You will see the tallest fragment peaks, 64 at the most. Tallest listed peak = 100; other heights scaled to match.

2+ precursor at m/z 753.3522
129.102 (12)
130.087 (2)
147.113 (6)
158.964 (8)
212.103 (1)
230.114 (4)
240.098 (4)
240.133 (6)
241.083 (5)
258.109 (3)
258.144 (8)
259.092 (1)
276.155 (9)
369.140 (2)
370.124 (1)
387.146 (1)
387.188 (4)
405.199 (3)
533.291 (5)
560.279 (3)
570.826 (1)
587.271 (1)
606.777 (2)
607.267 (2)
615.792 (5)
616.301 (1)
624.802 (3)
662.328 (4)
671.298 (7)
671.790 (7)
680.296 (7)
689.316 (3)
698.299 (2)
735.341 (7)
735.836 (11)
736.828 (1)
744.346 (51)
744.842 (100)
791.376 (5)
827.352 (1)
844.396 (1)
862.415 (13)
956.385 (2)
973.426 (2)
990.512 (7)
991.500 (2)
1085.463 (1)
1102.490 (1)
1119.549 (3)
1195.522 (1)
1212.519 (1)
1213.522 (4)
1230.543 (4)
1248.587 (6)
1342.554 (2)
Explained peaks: {"y1 +K": 147.11, "y2 +E": 276.16, "y3 +E": 405.20, "y4 +K": 533.29, "y5 +E": 662.33, "y6 +E": 791.38, "y7 +A": 862.42, "y8 +K": 990.51, "y9 +E": 1119.55, "y9 2+": 560.28, "y10 +E": 1248.59, "y10 2+": 624.80, "y11 2+ +E": 689.32, "b2 +QE": 258.11, "b3 +E": 387.15, "b8": 973.43, "b10 +KE": 1230.54, "b11 2+ +E": 680.30, "y1-H2O": 129.10, "y1-NH3": 130.09, "y2-H2O": 258.14, "y3-H2O": 387.19, "y7-H2O": 844.40, "y10-H2O 2+": 615.79, "b2-H2O": 240.10, "b2-NH3": 241.08, "b3-H2O": 369.14, "b3-NH3": 370.12, "b6-NH3": 698.30, "b7-NH3": 827.35, "b8-NH3": 956.39, "b10-H2O": 1212.52, "b10-NH3": 1213.52, "b10-H2O 2+": 606.78, "b10-NH3 2+": 607.27, "b11-NH3": 1342.55, "b11-H2O 2+": 671.30, "b11-NH3 2+": 671.79, "a2": 230.11, "precursor-H2O 2+": 744.35, "precursor-NH3 2+": 744.84, "EE internal": 259.09}
Best candidate: QEEEKAEEKEEK [firm]
Formula: C61H100N16O28
Bonds covered: 11 of 11
Measured neutral mass: 1504.690 Da
Order not shown by the fragments: none

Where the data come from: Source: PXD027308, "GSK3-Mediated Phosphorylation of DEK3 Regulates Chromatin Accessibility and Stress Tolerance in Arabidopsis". Biological source: Arabidopsis thaliana. Recorded for this sample: material: seedling nuclei; time: 10 days old; genotype: DEK3 T313A-GFP (phospho-null); treatment: GFP immunoprecipitation; extract: anti-GFP pull-down of cross-linked nuclear extract. The peptides result from digestion with trypsin. Acquisition details: instrument Q Exactive, fragmentation HCD.